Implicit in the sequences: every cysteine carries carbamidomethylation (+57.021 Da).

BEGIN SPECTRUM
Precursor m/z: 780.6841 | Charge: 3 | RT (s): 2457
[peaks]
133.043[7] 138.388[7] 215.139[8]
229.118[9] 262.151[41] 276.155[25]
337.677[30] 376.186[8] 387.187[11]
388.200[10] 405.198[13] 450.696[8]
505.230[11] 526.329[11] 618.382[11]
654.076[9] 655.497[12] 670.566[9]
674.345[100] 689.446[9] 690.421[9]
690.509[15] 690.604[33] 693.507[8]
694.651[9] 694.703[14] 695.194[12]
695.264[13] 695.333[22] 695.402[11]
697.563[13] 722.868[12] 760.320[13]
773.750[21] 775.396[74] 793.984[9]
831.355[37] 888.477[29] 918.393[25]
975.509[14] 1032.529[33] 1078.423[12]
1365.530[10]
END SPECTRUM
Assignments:
- y2 +SR, 262.151
- y6, 674.345
- y6 2+, 337.677
- y7 +T, 775.396
- y7 2+, 388.200
- y8 +L, 888.477
- y9 +S, 975.509
- y10 +G, 1032.529
- b7, 760.320
- b8 +A, 831.355
- b9 +S, 918.393
- b10 +C, 1078.423
- b13 +TEG, 1365.530
- b9-H2O 2+, 450.696
- internal-LT, 215.139
- internal-LD, 229.118
- internal-EGSL, 387.187
- imm(C(cam)), 133.043
Shortlist:
1) RNSEGSEASCTEGSLTPSLDSR | highly likely
Precursor mass error: +0.4 ppm
Matched intensity: 59%
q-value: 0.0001
From protein: Rho GTPase-activating protein 21 (Arhgap21, Q6DFV3)
Taxon: Mus musculus

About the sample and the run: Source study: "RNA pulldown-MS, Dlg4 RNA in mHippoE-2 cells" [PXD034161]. Sample species: Mus musculus. Sample details: strain: mHippoE-2; material: hippocampal cell line lysate; extract: RNA pulldown, streptavidin-agarose, biotin elution. Protease for the digest: trypsin. MS instrument: Q Exactive HF.